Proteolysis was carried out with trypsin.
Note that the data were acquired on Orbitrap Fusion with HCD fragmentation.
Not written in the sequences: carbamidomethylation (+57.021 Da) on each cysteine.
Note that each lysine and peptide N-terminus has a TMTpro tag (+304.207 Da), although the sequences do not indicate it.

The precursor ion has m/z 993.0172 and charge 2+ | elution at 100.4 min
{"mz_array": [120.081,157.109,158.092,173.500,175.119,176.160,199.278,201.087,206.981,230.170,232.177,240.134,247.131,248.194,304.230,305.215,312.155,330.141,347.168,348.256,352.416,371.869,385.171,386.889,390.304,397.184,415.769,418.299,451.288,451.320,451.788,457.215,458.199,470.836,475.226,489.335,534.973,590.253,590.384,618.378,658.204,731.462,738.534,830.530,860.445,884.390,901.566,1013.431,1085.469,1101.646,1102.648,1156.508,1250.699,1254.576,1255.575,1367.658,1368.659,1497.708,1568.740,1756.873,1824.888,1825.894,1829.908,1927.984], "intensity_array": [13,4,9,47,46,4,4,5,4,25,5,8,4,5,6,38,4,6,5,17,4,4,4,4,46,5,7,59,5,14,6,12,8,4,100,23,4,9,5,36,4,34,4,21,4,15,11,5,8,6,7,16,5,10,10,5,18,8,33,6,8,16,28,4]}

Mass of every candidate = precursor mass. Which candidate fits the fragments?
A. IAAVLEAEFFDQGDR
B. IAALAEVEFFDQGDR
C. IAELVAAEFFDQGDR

Option C. b and y ions matched: 10 for A, 9 for B and 15 for C.

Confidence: secure, 99%
Fragment assignments: imm(F) 120.081; y1-18 157.109; y1-17 158.092; y1 175.119; internal-AE 201.087; whole tag 305.215; y3-17 330.141; y3 347.168; a1 390.304; b1 418.299; y4-18 457.215; y4-17 458.199; y4 475.226; b2 489.335; y5 590.253; a3 590.384; b3 618.378; b4 731.462; b5 830.530; y7 884.390; b6 901.566; y8 1013.431; b8 1101.646; b8 13C 1102.648; y11 1254.576; y11 13C 1255.575; y12 1367.658